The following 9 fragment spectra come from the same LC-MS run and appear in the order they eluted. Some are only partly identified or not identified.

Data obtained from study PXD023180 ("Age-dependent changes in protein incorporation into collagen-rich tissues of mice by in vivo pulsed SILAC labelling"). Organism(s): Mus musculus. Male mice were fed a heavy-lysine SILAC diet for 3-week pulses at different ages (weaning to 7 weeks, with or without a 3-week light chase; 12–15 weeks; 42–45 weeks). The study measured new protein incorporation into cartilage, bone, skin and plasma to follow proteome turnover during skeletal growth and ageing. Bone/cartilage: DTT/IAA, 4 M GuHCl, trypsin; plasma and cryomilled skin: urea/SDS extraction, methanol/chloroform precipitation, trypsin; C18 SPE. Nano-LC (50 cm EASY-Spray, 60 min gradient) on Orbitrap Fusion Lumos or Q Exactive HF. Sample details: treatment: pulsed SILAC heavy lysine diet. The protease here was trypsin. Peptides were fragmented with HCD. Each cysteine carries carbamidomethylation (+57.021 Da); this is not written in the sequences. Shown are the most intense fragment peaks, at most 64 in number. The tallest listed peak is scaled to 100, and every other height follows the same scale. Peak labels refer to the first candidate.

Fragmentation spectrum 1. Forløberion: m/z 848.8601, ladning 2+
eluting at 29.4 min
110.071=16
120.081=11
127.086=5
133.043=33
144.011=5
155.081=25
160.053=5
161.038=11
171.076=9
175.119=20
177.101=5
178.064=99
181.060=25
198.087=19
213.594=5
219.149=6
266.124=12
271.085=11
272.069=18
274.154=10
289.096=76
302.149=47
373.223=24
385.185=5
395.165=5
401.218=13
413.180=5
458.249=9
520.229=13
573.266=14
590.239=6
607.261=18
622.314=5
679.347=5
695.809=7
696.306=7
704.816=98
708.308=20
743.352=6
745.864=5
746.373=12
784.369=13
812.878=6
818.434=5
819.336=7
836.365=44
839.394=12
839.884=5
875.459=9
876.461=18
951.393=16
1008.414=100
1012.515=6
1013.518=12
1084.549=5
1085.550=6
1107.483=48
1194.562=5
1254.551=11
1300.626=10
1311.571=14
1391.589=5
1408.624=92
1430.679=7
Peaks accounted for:
F immonium: 120.08
internal PG-CO: 127.09
a1: 133.04
internal PG: 155.08
y1: 175.12
b2-H2O: 271.09
b2-NH3: 272.07
b2: 289.10
internal PGF: 302.15
internal PGFV: 401.22
y4: 520.23
internal PGFVGD: 573.27
b5: 590.24
y5: 607.26
y13-H2O 2+: 695.81
y13-NH3 2+: 696.31
y13 2+: 704.82
y6: 708.31
y7-NH3: 819.34
y7: 836.37
y8: 951.39
y9: 1008.41
y10: 1107.48
y11: 1254.55
y12: 1311.57
y13-NH3: 1391.59
y13: 1408.62
Peptide candidates:
1) CQPGFVGDQTSGCQR (confidence 99%)
Monoisotopic mass: 1695.7093 Da
Precursor mass error: -2.2 ppm
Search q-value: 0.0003

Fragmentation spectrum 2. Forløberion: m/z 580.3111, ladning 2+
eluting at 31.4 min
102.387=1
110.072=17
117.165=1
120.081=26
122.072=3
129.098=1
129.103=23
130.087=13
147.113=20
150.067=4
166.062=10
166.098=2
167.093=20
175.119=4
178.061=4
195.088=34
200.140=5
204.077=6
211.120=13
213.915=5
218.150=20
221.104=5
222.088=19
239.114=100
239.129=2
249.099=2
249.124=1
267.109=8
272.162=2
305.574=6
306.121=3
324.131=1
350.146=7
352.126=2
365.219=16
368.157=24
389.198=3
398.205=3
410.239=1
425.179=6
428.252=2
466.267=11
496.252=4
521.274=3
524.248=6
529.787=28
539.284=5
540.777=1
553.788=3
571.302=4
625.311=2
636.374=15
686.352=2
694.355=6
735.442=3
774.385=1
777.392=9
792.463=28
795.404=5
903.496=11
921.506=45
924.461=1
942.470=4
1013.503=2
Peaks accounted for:
H immonium: 110.07
F immonium: 120.08
y1-H2O: 129.10
y1-NH3: 130.09
y1: 147.11
y2-H2O: 200.14
a2: 211.12
y2: 218.15
b2-H2O: 221.10
b2: 239.11
internal HE-H2O: 249.10
internal TF: 249.12
internal HE: 267.11
internal GLT: 272.16
internal HEG-H2O: 306.12
internal HEG: 324.13
b3-H2O: 350.15
y3: 365.22
b3: 368.16
b8-H2O 2+: 389.20
b8 2+: 398.21
b4: 425.18
y4: 466.27
a5: 496.25
y10-NH3 2+: 521.27
b5: 524.25
y10 2+: 529.79
precursor-H2O 2+: 571.30
y6: 636.37
b7: 694.36
y7: 735.44
b8-H2O: 777.39
y8: 792.46
b8: 795.40
y9-H2O: 903.50
y9: 921.51
b9-H2O: 924.46
b9: 942.47
b10: 1013.50
Peptide candidates:
1) THEGVGLTFAK (confidence 99%)
Monoisotopic mass: 1158.6033 Da
Precursor mass error: +3.7 ppm
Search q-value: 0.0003

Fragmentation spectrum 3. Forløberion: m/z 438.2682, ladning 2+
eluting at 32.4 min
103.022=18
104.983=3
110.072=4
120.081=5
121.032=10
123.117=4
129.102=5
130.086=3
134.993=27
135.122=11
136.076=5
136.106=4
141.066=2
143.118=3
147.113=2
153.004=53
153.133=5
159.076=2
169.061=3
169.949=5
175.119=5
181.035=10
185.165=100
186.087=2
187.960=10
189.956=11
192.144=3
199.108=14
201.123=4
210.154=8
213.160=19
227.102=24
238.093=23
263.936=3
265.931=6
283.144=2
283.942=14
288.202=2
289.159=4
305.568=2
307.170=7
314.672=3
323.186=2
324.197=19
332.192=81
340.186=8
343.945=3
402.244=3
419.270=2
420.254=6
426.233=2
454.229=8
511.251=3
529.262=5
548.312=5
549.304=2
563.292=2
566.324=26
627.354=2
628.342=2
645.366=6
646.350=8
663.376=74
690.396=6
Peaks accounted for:
y1-H2O: 135.12
y1-NH3: 136.11
y1: 153.13
a2: 185.17
y2-H2O: 192.14
internal PE-CO: 199.11
y2: 210.15
b2: 213.16
internal PE: 227.10
y3-NH3: 307.17
y6-H2O 2+: 323.19
y3: 324.20
y6 2+: 332.19
internal IPE: 340.19
y4-H2O: 419.27
y4-NH3: 420.25
internal PELN: 454.23
internal PELNG: 511.25
y5-H2O: 548.31
y5: 566.32
y6-H2O: 645.37
y6-NH3: 646.35
y6: 663.38
Peptide candidates:
1) VIPELNGK[+6.0201] (confidence 99%)
Monoisotopic mass: 874.5219 Da
Precursor mass error: -0.1 ppm
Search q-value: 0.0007

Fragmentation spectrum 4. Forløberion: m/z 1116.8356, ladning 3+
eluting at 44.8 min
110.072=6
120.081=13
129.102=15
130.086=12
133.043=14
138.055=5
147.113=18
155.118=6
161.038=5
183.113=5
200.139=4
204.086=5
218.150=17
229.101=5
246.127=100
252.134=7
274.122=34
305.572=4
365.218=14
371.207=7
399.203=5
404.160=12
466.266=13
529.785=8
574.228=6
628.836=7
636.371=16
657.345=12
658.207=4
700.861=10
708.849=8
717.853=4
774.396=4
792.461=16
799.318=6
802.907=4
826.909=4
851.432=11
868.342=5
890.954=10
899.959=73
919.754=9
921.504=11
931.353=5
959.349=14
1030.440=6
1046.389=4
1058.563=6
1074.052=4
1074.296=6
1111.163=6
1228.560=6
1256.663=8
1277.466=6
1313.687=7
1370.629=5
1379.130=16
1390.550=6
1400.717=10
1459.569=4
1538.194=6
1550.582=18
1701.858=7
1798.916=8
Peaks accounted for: none made
Peptide candidates: no reliable match

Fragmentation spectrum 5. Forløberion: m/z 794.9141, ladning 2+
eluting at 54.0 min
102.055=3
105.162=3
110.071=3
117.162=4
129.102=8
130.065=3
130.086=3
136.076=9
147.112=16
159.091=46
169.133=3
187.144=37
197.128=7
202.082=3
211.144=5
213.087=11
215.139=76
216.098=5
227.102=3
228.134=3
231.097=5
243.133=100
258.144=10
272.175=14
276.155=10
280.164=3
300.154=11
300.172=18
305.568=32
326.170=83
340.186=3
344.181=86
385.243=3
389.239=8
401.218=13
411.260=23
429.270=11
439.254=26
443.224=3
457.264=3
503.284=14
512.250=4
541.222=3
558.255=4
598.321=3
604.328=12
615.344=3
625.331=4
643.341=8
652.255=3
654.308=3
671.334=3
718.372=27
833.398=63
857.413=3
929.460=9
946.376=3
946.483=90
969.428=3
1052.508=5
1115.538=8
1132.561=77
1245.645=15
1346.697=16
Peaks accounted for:
E immonium: 102.06
y1-H2O: 129.10
y1-NH3: 130.09
y1: 147.11
W immonium: 159.09
internal ET-H2O: 213.09
a2: 215.14
internal NT: 216.10
internal NL: 228.13
internal ET: 231.10
b2: 243.13
y2-H2O: 258.14
internal LW-CO: 272.18
y2: 276.16
internal LW: 300.17
b3-H2O: 326.17
b3: 344.18
y3: 389.24
internal TLW: 401.22
a4: 429.27
b4-H2O: 439.25
internal NTNL: 443.22
b4: 457.26
y4: 503.28
y5: 604.33
a5: 615.34
b5-H2O: 625.33
b5: 643.34
y6: 718.37
y7: 833.40
y8-NH3: 929.46
y8: 946.48
y9-NH3: 1115.54
y9: 1132.56
y10: 1245.65
y11: 1346.70
Peptide candidates:
1) LETLWLDNTNLEK (confidence 99%)
Monoisotopic mass: 1587.8144 Da
Precursor mass error: -0.5 ppm
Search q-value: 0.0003

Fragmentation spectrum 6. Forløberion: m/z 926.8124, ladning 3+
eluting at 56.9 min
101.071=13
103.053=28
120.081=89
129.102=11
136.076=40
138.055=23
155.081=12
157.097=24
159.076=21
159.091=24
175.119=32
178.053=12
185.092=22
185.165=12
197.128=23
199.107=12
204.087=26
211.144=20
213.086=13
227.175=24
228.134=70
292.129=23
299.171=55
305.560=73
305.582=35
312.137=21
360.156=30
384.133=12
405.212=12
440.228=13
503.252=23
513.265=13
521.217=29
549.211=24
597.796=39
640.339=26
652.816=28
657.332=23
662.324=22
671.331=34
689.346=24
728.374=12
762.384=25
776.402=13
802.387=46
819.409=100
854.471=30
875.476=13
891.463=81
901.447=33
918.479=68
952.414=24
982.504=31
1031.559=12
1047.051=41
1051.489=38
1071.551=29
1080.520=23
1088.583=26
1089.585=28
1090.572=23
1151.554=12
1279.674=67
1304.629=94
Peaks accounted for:
Q immonium: 101.07
F immonium: 120.08
a2: 157.10
y1: 175.12
b2: 185.09
b5: 513.27
b11 2+: 597.80
b12-H2O 2+: 662.32
b12 2+: 671.33
b14-H2O 2+: 762.38
b9: 982.50
Peptide candidates:
1) SPTNLANRQPDFISFGLVGGRPEFR as its M+3 isotope (confidence 70%)

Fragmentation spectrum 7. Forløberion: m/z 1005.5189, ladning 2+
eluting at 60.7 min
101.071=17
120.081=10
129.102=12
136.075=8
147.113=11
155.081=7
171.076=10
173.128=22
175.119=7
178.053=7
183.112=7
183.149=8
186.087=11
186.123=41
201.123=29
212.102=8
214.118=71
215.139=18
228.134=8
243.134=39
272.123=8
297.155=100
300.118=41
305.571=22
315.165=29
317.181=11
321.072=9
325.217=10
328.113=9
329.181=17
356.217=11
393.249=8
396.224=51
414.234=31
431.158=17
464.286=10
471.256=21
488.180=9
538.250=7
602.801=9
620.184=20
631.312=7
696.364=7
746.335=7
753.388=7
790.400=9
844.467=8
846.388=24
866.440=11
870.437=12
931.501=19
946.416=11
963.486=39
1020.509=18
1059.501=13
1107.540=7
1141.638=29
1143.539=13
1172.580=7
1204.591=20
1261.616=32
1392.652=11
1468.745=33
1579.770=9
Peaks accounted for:
Q immonium: 101.07
F immonium: 120.08
a2: 186.12
b2: 214.12
b3-H2O: 297.16
b3: 315.17
y3: 325.22
internal PDD: 328.11
internal TVQ: 329.18
b4-H2O: 396.22
b4: 414.23
internal PDDPI: 538.25
y7: 844.47
y8: 931.50
y10: 1141.64
y13: 1468.75
y14-NH3: 1579.77
Peptide candidates:
1) NVTVQPDDPISFMQLTAK[+6.0201] (confidence 90%)
Monoisotopic mass: 2009.0235 Da
Precursor mass error: -0.1 ppm
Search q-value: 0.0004

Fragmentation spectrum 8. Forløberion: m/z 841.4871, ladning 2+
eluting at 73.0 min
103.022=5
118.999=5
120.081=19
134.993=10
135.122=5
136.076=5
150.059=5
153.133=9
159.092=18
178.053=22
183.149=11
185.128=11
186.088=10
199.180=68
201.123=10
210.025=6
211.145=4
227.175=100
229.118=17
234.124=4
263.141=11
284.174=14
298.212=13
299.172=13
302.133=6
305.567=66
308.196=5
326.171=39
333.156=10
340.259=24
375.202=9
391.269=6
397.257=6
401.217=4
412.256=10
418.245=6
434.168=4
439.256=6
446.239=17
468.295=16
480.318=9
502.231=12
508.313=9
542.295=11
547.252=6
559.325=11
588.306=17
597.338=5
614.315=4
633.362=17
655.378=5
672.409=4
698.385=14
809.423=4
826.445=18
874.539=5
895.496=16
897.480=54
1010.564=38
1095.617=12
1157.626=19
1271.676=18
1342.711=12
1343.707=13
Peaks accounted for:
F immonium: 120.08
y1-H2O: 135.12
y1: 153.13
internal LA: 185.13
internal AN: 186.09
a2: 199.18
b2: 227.18
y2: 284.17
internal LLA: 298.21
internal LAN: 299.17
internal TEA: 302.13
internal ANF: 333.16
b3: 340.26
internal NFL: 375.20
y3: 397.26
internal LLAN: 412.26
internal LANF: 446.24
y4: 468.30
b5-NH3: 508.31
y5: 597.34
b6-NH3: 655.38
b6: 672.41
y6: 698.39
y7-NH3: 809.42
y7: 826.45
y8: 897.48
y9: 1010.56
y10: 1157.63
y11: 1271.68
y12: 1342.71
y12 13C: 1343.71
Peptide candidates:
1) ILLANFLAQTEALMK[+6.0201] (confidence 99%)
Monoisotopic mass: 1680.9580 Da
Precursor mass error: +1.0 ppm
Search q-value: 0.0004

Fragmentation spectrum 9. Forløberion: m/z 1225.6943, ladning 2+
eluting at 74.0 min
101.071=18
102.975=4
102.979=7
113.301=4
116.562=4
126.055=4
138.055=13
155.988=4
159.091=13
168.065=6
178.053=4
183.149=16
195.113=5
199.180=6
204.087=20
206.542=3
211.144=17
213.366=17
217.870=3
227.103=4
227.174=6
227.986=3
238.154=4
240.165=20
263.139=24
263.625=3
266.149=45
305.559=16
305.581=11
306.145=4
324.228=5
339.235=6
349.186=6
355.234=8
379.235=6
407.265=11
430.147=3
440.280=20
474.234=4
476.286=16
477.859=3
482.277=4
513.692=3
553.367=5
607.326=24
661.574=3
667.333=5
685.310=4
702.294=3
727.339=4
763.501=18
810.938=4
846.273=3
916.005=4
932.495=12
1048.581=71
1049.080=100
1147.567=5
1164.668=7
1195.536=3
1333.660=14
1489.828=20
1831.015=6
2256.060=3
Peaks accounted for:
Q immonium: 101.07
W immonium: 159.09
a2: 199.18
b2: 227.17
y2: 240.17
internal PPA: 266.15
internal PLL: 324.23
y3: 339.24
b3: 355.23
internal PAPI: 379.24
y4: 440.28
internal PPAPI: 476.29
y5: 553.37
internal PPAPIM: 607.33
internal PLDTNW: 727.34
y7: 763.50
y14 2+: 810.94
y16 2+: 916.01
y19 2+: 1048.58
y19 2+ 13C: 1049.08
y10: 1164.67
y13: 1489.83
y16: 1831.02
Peptide candidates:
1) LLQPPAPIMPLDTNWPLLTVSK[+6.0201] (confidence 99%)
Monoisotopic mass: 2449.3750 Da
Precursor mass error: -0.4 ppm
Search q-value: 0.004